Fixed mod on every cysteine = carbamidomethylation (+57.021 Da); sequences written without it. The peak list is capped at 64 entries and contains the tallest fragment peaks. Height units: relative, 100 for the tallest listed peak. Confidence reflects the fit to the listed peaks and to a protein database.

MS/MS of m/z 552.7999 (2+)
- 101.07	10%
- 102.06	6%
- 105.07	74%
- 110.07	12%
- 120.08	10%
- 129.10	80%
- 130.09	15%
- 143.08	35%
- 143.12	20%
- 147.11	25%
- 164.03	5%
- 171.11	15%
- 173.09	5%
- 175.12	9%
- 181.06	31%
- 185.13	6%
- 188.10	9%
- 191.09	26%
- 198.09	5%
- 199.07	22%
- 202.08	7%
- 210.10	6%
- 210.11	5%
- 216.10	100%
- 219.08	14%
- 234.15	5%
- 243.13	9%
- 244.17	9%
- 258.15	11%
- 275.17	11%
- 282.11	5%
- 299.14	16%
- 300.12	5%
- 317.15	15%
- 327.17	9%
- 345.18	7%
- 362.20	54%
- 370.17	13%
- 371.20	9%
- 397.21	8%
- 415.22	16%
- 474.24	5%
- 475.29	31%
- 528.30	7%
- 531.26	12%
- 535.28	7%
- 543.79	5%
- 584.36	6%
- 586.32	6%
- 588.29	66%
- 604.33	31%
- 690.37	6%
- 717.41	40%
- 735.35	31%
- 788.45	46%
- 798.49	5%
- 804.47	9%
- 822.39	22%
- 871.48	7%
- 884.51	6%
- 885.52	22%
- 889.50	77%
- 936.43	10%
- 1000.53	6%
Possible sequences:
  SQTALEISQK (confidence 99%)
Mods: none | Calculated mass: 1103.5823 Da | Intensity explained: 57% | Backbone bonds with an ion: 8 of 9 | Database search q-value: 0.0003
Ions assigned: 147.11 -> y1, 275.17 -> y2, 362.20 -> y3, 475.29 -> y4, 604.33 -> y5, 717.41 -> y6, 788.45 -> y7, 889.50 -> y8, 216.10 -> b2, 317.15 -> b3, 129.10 -> y1-18, 130.09 -> y1-17, 258.15 -> y2-17, 345.18 -> y3-17, 586.32 -> y5-18, 871.48 -> y8-18, 1000.53 -> y9-17, 198.09 -> b2-18, 199.07 -> b2-17, 299.14 -> b3-18, 300.12 -> b3-17, 370.17 -> b4-18, 188.10 -> a2, 543.79 -> precursor-18^2, 173.09 -> int(TA), 185.13 -> int(AL), 243.13 -> int(LE), 415.22 -> int(TALE), 101.07 -> immonium Q, 102.06 -> immonium E

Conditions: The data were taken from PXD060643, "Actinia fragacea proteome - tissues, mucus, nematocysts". The biological source of the sample is Actinia fragacea. Sample conditions: extract: SDT buffer protein extract, trypsin digest. Digestion: trypsin. Acquisition details: instrument Q Exactive HF, fragmentation HCD.